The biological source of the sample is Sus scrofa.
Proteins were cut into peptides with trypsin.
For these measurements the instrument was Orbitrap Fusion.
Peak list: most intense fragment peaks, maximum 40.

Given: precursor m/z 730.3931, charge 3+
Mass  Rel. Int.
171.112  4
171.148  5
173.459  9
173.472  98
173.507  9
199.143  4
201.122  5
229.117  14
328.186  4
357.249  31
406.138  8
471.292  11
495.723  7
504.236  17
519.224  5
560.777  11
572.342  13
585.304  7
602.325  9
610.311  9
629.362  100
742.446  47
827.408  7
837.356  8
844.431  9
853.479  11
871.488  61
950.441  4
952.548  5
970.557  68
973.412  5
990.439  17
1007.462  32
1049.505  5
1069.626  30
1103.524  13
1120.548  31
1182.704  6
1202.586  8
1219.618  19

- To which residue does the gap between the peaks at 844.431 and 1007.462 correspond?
  With a residue mass of 163.030, methionine (M) with dioxidation matches the gap of 163.031.

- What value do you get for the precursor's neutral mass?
  In daltons, 2188.157, from (m/z − 1.00728) × 3.

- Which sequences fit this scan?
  {"AVFNGLNQM(+31.99)IVVELGTNPLK": "90%"}

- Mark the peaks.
  b2 at 171.112; int VV-CO at 171.148; int VV at 199.143; int VE-CO at 201.122; int VE at 229.117; int VVE at 328.186; y3 at 357.249; int NQM(+31.99) at 406.138; y4 at 471.292; int LNQM(+31.99) at 519.224; y5 at 572.342; b6-NH3 at 585.304; b6 at 602.325; y6 at 629.362; y7 at 742.446; b8-NH3 at 827.408; b8 at 844.431; y8-H2O at 853.479; y8 at 871.488; y9-H2O at 952.548; y9 at 970.557; b9-NH3 at 990.439; b9 at 1007.462; y10 at 1069.626; b10-NH3 at 1103.524; b10 at 1120.548; y11 at 1182.704; b11-NH3 at 1202.586; b11 at 1219.618